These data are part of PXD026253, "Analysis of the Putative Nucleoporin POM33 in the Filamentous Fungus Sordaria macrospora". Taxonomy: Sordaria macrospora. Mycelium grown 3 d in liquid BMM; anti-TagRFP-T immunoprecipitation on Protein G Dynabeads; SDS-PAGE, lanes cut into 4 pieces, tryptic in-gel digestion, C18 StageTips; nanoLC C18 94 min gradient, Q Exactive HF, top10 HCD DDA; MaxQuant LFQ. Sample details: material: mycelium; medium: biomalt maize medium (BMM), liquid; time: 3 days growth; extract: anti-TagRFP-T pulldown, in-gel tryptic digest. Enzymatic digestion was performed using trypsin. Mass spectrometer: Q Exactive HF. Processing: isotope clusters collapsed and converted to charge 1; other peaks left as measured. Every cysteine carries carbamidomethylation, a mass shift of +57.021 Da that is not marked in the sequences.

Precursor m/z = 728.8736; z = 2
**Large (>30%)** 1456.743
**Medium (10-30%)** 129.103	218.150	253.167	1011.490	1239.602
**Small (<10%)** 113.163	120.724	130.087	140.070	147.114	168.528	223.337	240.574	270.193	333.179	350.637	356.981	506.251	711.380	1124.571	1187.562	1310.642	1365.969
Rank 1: LRPQSEGGGEIDAK
How sure: fairly confident
Alternative assignments: none found
PTMs: none | Chemical formula: C60H101N19O23 | Monoisotopic mass: 1455.7318 Da | Bond coverage: 6 of 13 | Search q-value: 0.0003 | Precursor neutral mass: 1455.733 Da | Stretches of unproven order: L1-R2, P3-E6, G7-E10
Peaks accounted for:
y1 147.114
y2 218.150
y3 333.179
y12 1187.562
b2 270.193
b6 711.380
b10 1011.490
b10++ 506.251
b11 1124.571
b12 1239.602
b13 1310.642
y1-H2O 129.103
y1-NH3 130.087
b2-NH3 253.167
prec 1456.743